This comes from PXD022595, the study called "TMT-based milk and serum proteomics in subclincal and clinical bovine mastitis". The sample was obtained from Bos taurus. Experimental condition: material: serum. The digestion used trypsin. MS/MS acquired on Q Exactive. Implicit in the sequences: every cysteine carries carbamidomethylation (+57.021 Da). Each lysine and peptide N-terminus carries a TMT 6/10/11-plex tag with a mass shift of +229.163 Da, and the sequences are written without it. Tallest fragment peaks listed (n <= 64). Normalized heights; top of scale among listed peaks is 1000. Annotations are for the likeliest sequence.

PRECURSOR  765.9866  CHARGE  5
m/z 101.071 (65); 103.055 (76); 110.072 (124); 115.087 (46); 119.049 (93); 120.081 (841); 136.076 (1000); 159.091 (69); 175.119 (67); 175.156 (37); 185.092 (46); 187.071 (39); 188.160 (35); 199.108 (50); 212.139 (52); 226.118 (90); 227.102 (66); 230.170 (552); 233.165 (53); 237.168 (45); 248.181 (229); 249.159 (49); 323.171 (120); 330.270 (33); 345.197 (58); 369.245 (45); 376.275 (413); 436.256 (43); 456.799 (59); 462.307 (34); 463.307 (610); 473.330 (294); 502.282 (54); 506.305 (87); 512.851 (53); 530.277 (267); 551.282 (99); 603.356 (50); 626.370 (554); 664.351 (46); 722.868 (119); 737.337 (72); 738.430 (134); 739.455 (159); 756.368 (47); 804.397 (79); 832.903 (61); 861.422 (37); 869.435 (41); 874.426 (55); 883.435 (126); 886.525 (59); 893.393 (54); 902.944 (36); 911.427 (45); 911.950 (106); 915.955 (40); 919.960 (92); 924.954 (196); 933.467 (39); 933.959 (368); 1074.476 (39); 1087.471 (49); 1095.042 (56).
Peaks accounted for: y1 +K (376.28), y2 +S (463.31), y3 +Y (626.37), y4 +L (739.46), y5 +F (886.53), b1 +N[+0.9840] (345.20), b3 +GQ (530.28), b5 +PE (756.37), b8 +SED (1087.47), b9^2 +K (722.87), b10^2 +Y (804.40), b11^2 +G (832.90), b12^2 +T (883.44), b13^2 +T (933.96), b16^2 +PPQ (1095.04), b12-H2O^2 (874.43), b13-H2O^2 (924.95), a3 (502.28), internal-DA (187.07), internal-TP (199.11), internal-QP (226.12), internal-PE (227.10), internal-PPQ (323.17), internal-PPQL (436.26), internal-PPQLD (551.28), imm. Q (101.07), imm. F (120.08), imm. Y (136.08), intact tag (230.17)
Possible sequences: {"N[+0.9840]GQPESEDKYGTTPPQLDADSSYFLYSK": "very high, 98%"}
Precursor mass error: +2.3 ppm
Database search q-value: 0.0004
Protein match: Ig-like domain-containing protein (A0A3Q1M3L6)
Position in protein: 290-317
Residues whose order the peaks leave open: G2-Q3, P4-E5, S6-D8, P14-Q16, L17-Y23